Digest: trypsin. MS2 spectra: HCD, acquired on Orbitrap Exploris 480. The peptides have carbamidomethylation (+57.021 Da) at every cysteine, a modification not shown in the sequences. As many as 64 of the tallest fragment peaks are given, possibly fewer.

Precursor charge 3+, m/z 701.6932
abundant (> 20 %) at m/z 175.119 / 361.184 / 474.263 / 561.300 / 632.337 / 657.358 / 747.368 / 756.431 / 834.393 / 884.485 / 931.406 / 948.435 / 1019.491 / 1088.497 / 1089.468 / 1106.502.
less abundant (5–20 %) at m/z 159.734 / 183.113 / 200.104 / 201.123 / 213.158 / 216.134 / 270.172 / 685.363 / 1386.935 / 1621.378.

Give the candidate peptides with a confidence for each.
SKEIAQVGAISANSDASIGER
Conf.: confident
Lower-ranked matches: none close

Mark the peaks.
{"y1": 175.119, "int. IS-H2O": 183.113, "int. AQ": 200.104, "int. IS": 201.123, "b2": 216.134, "y3": 361.184, "y4": 474.263, "y5": 561.300, "y6": 632.337, "b6": 657.358, "y7": 747.368, "b7": 756.431, "y8": 834.393, "b9": 884.485, "y9-NH3": 931.406, "y9": 948.435, "y10": 1019.491, "y11-H2O": 1088.497, "y11-NH3": 1089.468, "y11": 1106.502}